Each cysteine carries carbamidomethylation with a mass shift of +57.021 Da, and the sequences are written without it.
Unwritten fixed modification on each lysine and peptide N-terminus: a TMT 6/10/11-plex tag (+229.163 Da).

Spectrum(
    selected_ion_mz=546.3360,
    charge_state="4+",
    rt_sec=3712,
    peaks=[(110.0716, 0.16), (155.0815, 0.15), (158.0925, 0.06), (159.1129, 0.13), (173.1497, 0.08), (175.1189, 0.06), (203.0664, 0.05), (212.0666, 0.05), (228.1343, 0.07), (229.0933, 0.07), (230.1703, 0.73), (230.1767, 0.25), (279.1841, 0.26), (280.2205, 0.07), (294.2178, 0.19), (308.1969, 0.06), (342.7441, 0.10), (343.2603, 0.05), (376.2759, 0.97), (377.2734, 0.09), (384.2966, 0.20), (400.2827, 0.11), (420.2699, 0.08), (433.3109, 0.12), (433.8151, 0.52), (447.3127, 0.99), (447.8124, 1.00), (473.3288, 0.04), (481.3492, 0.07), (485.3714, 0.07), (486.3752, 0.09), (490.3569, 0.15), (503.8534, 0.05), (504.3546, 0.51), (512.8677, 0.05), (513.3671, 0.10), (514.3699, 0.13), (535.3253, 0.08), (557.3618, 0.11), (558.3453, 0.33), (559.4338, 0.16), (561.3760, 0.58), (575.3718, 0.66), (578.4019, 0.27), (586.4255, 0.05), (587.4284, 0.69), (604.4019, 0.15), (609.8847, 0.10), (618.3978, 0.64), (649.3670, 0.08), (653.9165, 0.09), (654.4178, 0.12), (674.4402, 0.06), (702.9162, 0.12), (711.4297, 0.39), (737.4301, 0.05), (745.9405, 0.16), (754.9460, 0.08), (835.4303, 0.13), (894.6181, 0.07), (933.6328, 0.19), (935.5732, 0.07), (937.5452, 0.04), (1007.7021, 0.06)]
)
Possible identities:
1) KPPLLNNADSVQAK (firm)
Molecular formula: C89[13C]12H171N22[15N]3O27
Monoisotopic mass: 2181.3090 Da
Precursor error: +2.7 ppm
Share of listed intensity explained: 69%
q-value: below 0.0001
Species: Homo sapiens
Measured neutral mass: 2181.315 Da
Assignments:
447.8124  b4++
447.3127  y2
376.2759  y1
230.1703  intact tag
587.4284  b1
575.3718  y3
618.3978  b7++
561.3760  b6++
504.3546  b5++
711.4297  b9++
558.3453  y3-NH3
294.2178  b1++
559.4338  a1
745.9405  b10-H2O++
702.9162  b9-NH3++
654.4178  b8++ isotope
557.3618  y3-H2O
342.7441  b2++
609.8847  b7-NH3++
653.9165  b8++
535.3253  internal PPLLN
754.9460  b10++
649.3670  internal PPLLNN
229.0933  internal NN
894.6181  b4
228.1343  internal LN
674.4402  y4
308.1969  internal PPL
1007.7021  b5
203.0664  internal DS

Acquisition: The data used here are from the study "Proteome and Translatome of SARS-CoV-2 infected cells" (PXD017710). Species of origin: Homo sapiens. The sample: run type: fraction series; material: cells; fraction: 7. Proteolysis was carried out with trypsin. Instrument used: Q Exactive HF. Fragmentation used: HCD.